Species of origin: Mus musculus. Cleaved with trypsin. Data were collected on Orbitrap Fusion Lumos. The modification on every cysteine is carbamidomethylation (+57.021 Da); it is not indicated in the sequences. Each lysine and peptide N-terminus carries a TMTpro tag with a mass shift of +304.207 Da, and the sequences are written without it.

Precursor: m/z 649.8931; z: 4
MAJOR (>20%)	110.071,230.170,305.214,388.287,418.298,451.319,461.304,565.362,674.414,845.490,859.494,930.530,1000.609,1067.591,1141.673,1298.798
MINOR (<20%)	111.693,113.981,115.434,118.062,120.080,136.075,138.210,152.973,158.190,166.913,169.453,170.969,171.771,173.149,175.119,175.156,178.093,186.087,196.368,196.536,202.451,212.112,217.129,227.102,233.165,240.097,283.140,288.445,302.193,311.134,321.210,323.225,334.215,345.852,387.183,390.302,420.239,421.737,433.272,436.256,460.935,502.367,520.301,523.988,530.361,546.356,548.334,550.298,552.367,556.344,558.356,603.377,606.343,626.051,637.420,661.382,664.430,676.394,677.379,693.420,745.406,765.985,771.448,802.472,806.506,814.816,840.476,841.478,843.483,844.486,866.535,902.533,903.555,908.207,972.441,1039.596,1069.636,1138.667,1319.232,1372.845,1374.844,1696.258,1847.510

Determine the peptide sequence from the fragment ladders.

Precursor at m/z 649.8931 and 4+, hence neutral mass 2595.543 Da.

y series, C-terminal residue first, counted from water plus a proton (19.018):
y1 451.319: +432.301 = K(+304.21)
y2 565.362: +114.043 = N
y3 693.420: +128.058 = Q
y4 806.506: +113.086 = L/I
y5 903.555: +97.049 = P
y6 1000.609: +97.054 = P
Subtract the last y ion from the whole peptide (MH+): 1595.94 = a gap, not read here

With a proton (1.007) as the starting point, the b ladder from the N-terminus reads:
b1 418.298: +417.291 = L/I with the terminal +304.21
b2 546.356: +128.058 = Q
b3 603.377: +57.021 = G
b4 674.414: +71.037 = A
b5 802.472: +128.058 = Q
b6 859.494: +57.022 = G
b7 930.530: +71.036 = A
b8 1067.591: +137.061 = H

Across the two ladders, b 1067.591 to the complement of y 1000.609: 529.36 = a gap (could be K(+304.21) + P, in either order)

These singly charged ions give only part of the sequence: LQGAQGAH(529.36 Da)PPLQNK. I and L are not distinguished.

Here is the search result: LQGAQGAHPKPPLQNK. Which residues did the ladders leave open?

PK(+304.21) accounts for the 529.36 gap (calc. 529.355).
Peptide mass: 2595.543 Da (calculated).

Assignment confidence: firm
Marked peaks:
1000.609: y6+
930.530: b7+
305.214: tag ion
859.494: b6+
110.071: immonium H
451.319: y1+
1067.591: b8+
674.414: b4+
565.362: y2+
418.298: b1+
546.356: b2+
603.377: b3+
530.361: int. PK
903.555: y5+
693.420: y3+
902.533: a7+
676.394: y3-NH3+
802.472: b5+
390.302: a1+
1039.596: a8+
841.478: b6-H2O+
436.256: int. PPLQ
502.367: int. PK-CO
548.334: y2-NH3+
806.506: y4+
556.344: y9+++
550.298: int. PPLQN
186.087: int. QG